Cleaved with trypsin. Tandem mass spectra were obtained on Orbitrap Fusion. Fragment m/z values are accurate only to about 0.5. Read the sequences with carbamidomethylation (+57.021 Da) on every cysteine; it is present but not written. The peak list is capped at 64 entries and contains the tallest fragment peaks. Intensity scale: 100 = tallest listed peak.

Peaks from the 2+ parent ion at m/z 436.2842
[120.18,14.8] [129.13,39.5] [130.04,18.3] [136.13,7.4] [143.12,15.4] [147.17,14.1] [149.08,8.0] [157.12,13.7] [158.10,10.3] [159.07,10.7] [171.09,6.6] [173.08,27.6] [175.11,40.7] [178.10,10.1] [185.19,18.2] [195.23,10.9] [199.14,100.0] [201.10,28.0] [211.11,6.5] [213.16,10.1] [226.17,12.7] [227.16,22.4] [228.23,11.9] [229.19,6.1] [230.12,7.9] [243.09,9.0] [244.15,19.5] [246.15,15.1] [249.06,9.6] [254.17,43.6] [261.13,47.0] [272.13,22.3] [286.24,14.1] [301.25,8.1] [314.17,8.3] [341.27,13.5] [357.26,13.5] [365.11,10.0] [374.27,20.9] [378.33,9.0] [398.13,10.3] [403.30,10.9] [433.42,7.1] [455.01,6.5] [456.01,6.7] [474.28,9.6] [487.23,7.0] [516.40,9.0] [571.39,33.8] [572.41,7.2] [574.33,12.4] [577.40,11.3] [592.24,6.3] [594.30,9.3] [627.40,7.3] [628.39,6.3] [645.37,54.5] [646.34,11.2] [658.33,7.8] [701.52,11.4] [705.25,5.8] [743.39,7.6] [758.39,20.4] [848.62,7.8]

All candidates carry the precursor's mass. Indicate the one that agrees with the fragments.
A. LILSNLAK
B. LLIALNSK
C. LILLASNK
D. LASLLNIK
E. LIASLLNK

E, which is LIASLLNK. Ion types: b and y; matched: 4 for A, 4 for B, 5 for C, 7 for D and 9 for E.

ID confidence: 0.99
Peaks accounted for:
- y1-H2O, 129.13
- y1, 147.17
- a2, 199.14
- b2, 227.16
- y2-H2O, 243.09
- y2-NH3 or y4++, 244.15
- y2, 261.13
- a4 or y3-NH3, 357.26
- y3, 374.27
- y4, 487.23
- y5, 574.33
- y6-H2O, 627.40
- y6, 645.37
- y6 isotope, 646.34
- y7, 758.39